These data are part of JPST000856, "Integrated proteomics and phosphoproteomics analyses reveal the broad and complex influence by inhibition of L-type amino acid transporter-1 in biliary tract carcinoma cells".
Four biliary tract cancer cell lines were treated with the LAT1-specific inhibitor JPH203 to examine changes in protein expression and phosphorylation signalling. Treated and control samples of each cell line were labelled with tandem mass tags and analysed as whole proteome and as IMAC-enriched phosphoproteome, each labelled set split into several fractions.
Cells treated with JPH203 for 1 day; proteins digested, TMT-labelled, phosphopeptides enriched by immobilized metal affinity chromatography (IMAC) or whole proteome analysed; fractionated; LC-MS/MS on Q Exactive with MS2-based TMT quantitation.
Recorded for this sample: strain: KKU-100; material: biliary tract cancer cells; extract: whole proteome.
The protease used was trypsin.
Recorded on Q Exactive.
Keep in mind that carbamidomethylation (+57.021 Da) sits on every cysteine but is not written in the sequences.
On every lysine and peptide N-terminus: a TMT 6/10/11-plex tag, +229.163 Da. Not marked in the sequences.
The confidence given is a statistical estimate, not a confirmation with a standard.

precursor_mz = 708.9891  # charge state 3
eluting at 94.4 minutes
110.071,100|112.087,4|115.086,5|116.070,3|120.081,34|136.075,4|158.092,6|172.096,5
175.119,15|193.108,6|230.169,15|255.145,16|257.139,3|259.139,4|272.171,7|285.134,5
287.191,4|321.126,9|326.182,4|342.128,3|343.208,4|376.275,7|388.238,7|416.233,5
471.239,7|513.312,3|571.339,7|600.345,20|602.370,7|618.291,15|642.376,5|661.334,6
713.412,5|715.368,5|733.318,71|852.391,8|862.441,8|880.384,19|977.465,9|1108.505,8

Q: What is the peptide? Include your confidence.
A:
  GESDDFHMDFDSAVAPR - confident

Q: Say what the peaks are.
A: y1 (175.119) | y2 (272.171) | y3 (343.208) | y5 (513.312) | y6 (600.345) | y7 (715.368) | y8 (862.441) | y9 (977.465) | y10 (1108.505) | b1 (287.191) | b2 (416.233) | b4 (618.291) | b5 (733.318) | b6 (880.384) | y1-NH3 (158.092) | y2-NH3 (255.145) | y3-NH3 (326.182) | a2 (388.238) | a6 (852.391) | internal FH-CO (257.139) | internal FH (285.134) | imm(H) (110.071) | imm(R-NH3) (112.087) | imm(F) (120.081) | cleaved tag (230.169)

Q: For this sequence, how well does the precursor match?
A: The error is +1.6 ppm, given a calculated m/z of 708.9880.